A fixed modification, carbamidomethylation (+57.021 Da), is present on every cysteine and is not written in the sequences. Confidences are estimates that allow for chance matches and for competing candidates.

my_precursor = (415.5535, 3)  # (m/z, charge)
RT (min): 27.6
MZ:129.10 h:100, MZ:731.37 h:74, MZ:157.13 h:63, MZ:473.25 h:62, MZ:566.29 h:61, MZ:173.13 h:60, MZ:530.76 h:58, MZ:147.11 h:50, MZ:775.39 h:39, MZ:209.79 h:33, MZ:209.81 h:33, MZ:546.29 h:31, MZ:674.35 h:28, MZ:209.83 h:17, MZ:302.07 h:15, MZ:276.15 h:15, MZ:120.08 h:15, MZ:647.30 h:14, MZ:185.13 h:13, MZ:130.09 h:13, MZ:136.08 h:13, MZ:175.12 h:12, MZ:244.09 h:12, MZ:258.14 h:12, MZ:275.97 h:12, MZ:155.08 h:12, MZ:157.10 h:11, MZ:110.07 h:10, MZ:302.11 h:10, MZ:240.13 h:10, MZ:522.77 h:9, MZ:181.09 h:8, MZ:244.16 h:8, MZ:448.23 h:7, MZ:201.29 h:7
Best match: LADGLKQNEEK - 99%
Backbone bonds with an ion: 7 of 10 | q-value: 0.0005 | Precursor neutral mass: 1243.639 Da
Ions assigned:
  129.10 y1-H2O+
  130.09 y1-NH3+
  147.11 y1+
  157.13 a2+
  185.13 b2+
  244.09 int NE
  258.14 y2-H2O+
  276.15 y2+
  473.25 y8++
  530.76 y9++
  566.29 y10++
  647.30 y5+
  775.39 y6+

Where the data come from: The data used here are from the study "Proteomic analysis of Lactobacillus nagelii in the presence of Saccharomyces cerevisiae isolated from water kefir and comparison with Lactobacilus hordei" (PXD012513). Label-free proteomics of water kefir lactic acid bacteria (Lactobacillus nagelii and Lactobacillus hordei) grown alone or in co-culture with Saccharomyces cerevisiae, to predict metabolic exchange between bacteria and yeast. Cultures were grown in water kefir medium for 10 h in triplicate; this dataset holds a single-culture L. hordei run. Conditions of this sample: organism: Liquorilactobacillus hordei; strain: TMW 1.1822; material: whole culture cells; treatment: none (single culture); time: 10 hour; medium: water kefir medium. The peptides result from digestion with trypsin. The spectra come from Q Exactive HF, and fragmentation was by HCD.